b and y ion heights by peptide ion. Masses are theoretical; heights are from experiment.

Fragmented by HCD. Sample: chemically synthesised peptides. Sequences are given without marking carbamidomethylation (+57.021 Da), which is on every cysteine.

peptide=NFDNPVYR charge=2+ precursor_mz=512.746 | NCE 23
175.119 <7> [y1]
262.119 <47> [b2]
267.655 <2> [y4++]
324.677 <3> [y5++]
338.182 <10> [y2]
377.146 <13> [b3]
437.251 <3> [y3]
455.725 <15> [y7++]
491.188 <11> [b4]
534.303 <49> [y4]
648.346 <32> [y5]
687.310 <1> [b6]
763.373 <100> [y6]
910.442 <4> [y7]

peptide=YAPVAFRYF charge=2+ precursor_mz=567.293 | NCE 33
166.086 <13> [y1]
235.108 <9> [b2]
329.150 <2> [y2]
332.160 <1> [b3]
450.242 <35> [y7++]
485.251 <3> [y3]
632.319 <16> [y4]
703.356 <100> [y5]
802.425 <40> [y6]
899.477 <40> [y7]
970.515 <3> [y8]

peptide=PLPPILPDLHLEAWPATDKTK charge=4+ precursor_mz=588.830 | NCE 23
211.144 <29> [b2]
296.669 <1> [y5++]
308.197 <3> [b3]
380.714 <23> [y7++]
491.282 <1> [y4]
503.940 <19> [y13+++]
518.334 <5> [b5]
574.633 <5> [y15+++]
592.330 <11> [y5]
630.335 <3> [y11++]
631.418 <3> [b6]
663.367 <6> [y6]
682.374 <11> [y18+++]
703.906 <9> [b13++]
714.725 <100> [y19+++]
752.419 <3> [y20+++]
755.407 <5> [y13++]
760.420 <11> [y7]
796.945 <8> [b14++]
843.497 <3> [b8]
861.446 <8> [y15++]
917.989 <1> [y16++]

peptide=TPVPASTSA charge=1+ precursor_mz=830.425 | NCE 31
177.087 <3> [y2]
199.108 <9> [b2]
298.176 <12> [b3]
365.167 <6> [y4]
395.229 <5> [b4]
466.266 <7> [b5]
533.257 <100> [y6]
553.298 <4> [b6]
632.325 <7> [y7]
654.346 <3> [b7]

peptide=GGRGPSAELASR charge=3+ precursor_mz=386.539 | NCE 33
164.590 <1> [b4++]
167.098 <1> [y3++]
175.119 <33> [y1]
213.116 <2> [b5++]
223.640 <3> [y4++]
256.632 <2> [b6++]
262.151 <30> [y2]
271.151 <12> [b3]
292.151 <3> [b7++]
328.173 <14> [b4]
333.188 <100> [y3]
356.672 <1> [b8++]
446.272 <80> [y4]
512.258 <21> [b6]
575.315 <31> [y5]
583.295 <35> [b7]
646.352 <8> [y6]
712.337 <43> [b8]
733.384 <4> [y7]

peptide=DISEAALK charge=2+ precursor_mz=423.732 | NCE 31
147.113 <12> [y1]
229.118 <12> [b2]
260.197 <19> [y2]
331.234 <12> [y3]
402.271 <17> [y4]
531.314 <6> [y5]
618.346 <100> [y6]

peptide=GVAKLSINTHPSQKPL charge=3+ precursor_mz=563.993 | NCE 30
132.102 <2> [y1]
157.097 <15> [b2]
228.134 <6> [b3]
229.155 <100> [y2]
335.200 <10> [y6++]
356.229 <5> [b4]
357.250 <6> [y3]
403.730 <5> [y7++]
442.764 <1> [b9++]
454.253 <2> [y8++]
469.313 <12> [b5]
511.293 <21> [b10++]
556.345 <4> [b6]
567.817 <4> [y10++]
572.340 <5> [y5]
603.336 <3> [b12++]
611.333 <19> [y11++]
667.365 <9> [b13++]
667.875 <29> [y12++]
669.393 <38> [y6]
731.412 <25> [b14++]
731.922 <26> [y13++]
767.441 <10> [y14++]
783.472 <3> [b8]
806.452 <2> [y7]
884.520 <8> [b9]
907.500 <1> [y8]
1021.579 <6> [b10]